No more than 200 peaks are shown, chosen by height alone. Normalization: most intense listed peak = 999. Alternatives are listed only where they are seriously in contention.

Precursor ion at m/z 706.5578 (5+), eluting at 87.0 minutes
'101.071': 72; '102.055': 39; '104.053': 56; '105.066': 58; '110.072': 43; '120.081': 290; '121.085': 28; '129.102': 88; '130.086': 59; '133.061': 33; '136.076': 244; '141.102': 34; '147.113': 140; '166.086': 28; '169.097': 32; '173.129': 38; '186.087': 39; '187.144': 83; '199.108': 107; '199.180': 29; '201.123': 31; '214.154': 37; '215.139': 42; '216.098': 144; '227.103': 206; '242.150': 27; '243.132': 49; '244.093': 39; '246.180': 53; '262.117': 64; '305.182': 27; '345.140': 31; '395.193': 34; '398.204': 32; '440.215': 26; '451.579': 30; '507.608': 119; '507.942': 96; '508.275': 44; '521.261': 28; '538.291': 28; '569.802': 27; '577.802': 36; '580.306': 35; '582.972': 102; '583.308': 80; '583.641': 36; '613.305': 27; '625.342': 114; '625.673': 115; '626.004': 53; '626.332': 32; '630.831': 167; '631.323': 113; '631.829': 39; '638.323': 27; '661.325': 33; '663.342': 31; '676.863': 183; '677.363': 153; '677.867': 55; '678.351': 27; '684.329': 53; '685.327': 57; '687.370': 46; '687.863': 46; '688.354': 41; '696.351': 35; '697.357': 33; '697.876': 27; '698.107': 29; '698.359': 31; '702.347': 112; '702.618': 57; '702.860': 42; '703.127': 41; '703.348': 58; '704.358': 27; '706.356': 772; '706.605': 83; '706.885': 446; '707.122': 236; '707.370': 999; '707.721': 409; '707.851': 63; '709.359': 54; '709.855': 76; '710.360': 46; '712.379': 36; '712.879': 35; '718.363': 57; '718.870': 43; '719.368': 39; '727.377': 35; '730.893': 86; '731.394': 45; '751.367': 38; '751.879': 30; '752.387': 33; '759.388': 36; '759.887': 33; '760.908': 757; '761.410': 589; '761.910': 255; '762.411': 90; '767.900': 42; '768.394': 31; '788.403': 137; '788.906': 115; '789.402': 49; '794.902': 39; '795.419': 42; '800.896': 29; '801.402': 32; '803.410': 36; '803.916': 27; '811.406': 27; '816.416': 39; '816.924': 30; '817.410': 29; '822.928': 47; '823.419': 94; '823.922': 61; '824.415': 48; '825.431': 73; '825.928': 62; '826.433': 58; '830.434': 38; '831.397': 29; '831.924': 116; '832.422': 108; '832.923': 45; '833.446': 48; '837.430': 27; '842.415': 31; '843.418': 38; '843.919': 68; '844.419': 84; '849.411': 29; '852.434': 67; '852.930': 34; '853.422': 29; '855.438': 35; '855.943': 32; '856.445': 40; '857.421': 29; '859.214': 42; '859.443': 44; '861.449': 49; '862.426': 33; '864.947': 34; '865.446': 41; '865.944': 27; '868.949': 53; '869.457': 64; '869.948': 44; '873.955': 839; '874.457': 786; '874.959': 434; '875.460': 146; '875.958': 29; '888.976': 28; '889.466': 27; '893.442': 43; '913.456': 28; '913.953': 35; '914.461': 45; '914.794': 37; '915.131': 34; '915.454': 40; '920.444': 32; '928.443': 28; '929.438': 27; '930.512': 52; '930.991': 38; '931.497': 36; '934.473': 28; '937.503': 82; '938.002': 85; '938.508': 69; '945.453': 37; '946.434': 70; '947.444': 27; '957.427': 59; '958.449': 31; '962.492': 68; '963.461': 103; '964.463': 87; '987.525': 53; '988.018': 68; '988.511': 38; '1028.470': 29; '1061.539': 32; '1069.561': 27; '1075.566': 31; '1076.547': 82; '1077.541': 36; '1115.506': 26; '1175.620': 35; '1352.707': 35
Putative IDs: {"QILELEERHSAEVAGYQDSIGQLESDLRNTK": 0.90}
Mods: none; Formula: C149H242N44O55; Theoretical neutral mass: 3527.7492 Da; Intensity explained: 19%; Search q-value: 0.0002; Protein match: Alpha-internexin (Ina, P46660); Protein positions: 339-369; Neutral mass: 3527.753 Da; Residues the ladder does not order: Q1-I2, L3-E7, R8-E12, G21-Q22, D26-T30
Ions assigned:
101.071 → a1
102.055 → immonium E
110.072 → immonium H
129.102 → y1-H2O
130.086 → y1-NH3
136.076 → immonium Y
147.113 → y1
214.154 → a2
242.150 → b2
538.291 → y9++
630.831 → y11++
687.370 → y12++
709.359 → b12-H2O++
709.855 → b12-NH3++
710.360 → b12-NH3++ isotope
718.363 → b12++
718.870 → b12++ isotope
719.368 → b12++ 2nd isotope
730.893 → y13++
731.394 → y13++ isotope
759.388 → b13-NH3++
759.887 → b13-NH3++ isotope
767.900 → b13++
788.403 → y14++
788.906 → y14++ isotope
789.402 → y14++ 2nd isotope
794.902 → b14-NH3++
803.410 → b14++
803.916 → b14++ isotope
816.416 → y7-NH3
822.928 → b15-H2O++
823.419 → b15-NH3++
823.922 → b15-NH3++ isotope
831.924 → b15++
832.422 → b15++ isotope
832.923 → b15++ 2nd isotope
833.446 → y7
837.430 → b7-H2O
843.418 → y15-H2O++
843.919 → y15-NH3++
844.419 → y15-NH3++ isotope
852.434 → y15++
852.930 → y15++ isotope
855.438 → b7
856.445 → b23+++
913.456 → b16++
913.953 → b16++ isotope
914.461 → b16++ 2nd isotope
928.443 → b25+++
945.453 → y8-NH3
962.492 → y8
1075.566 → y9

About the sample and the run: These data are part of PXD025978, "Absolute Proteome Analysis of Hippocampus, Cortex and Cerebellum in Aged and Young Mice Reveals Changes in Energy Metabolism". The sample was sourced from Mus musculus. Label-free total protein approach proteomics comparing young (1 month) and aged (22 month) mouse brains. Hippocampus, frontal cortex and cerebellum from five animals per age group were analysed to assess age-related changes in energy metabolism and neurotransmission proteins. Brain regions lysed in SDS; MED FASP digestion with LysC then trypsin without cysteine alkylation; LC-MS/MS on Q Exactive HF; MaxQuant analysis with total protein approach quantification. Sample conditions: strain: C57BL/10J; extract: SDS lysate, MED FASP LysC and trypsin digest. The digestion used trypsin. Spectra were recorded on Q Exactive HF using HCD fragmentation.